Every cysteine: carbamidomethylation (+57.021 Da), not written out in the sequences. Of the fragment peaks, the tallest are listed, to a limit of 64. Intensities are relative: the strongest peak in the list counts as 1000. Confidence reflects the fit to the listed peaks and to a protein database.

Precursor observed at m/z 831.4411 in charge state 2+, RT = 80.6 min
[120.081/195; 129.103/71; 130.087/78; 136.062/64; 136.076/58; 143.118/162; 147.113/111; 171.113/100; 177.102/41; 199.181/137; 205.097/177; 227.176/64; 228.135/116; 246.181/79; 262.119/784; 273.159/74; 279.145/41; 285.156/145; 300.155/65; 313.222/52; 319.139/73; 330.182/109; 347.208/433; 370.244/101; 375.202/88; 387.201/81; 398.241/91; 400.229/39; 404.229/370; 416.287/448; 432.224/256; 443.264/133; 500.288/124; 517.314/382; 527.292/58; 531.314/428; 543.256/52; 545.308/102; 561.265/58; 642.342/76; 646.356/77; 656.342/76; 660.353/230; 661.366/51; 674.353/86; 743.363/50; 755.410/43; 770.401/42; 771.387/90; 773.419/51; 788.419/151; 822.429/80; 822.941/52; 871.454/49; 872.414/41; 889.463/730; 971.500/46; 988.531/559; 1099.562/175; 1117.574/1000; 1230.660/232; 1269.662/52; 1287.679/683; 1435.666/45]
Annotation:
147.11,y_1
246.18,y_2
416.29,y_4
531.31,y_5
660.35,y_6
788.42,y_7
889.46,y_8
988.53,y_9
1117.57,y_10
1230.66,y_11
1287.68,y_12
205.10,b_2
262.12,b_3
375.20,b_4
432.22,b_5
545.31,b_6
674.35,b_7
773.42,b_8
129.10,y_1-H2O
130.09,y_1-NH3
642.34,y_6-H2O
770.40,y_7-H2O
771.39,y_7-NH3
871.45,y_8-H2O
971.50,y_9-NH3
1099.56,y_10-H2O
1269.66,y_12-H2O
527.29,b_6-H2O
656.34,b_7-H2O
755.41,b_8-H2O
177.10,a_2
347.21,a_4
404.23,a_5
517.31,a_6
646.36,a_7
822.43,precursor-H2O++
143.12,internal GL-CO
171.11,internal GL
228.14,internal GGL
285.16,internal GGLG
300.16,internal GIE
120.08,imm(F)
Sequence: FGGLGIEVTQEDGLVK [high, 99%]
Molecular formula: C74H120N18O25
Precursor error: +0.3 ppm
Intensity explained: 85%
Residues the ladder does not order: F1-G2, G13-L14

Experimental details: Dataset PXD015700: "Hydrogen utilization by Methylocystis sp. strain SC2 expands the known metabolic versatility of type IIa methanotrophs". Sample: Methylocystis hydrogenophila. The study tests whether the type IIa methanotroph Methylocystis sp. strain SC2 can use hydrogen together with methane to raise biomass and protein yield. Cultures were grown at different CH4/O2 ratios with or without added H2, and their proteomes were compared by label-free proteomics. Cell pellets lysed by sonication in 2% sodium deoxycholate with TCEP at 95 °C, alkylated with iodoacetamide, digested with LysC and trypsin, SDC removed with TFA, C18 desalted; label-free LC-MS/MS on Q Exactive. Sample conditions: strain: SC2; material: cells. Proteins were digested with trypsin. The instrument in this experiment was Q Exactive.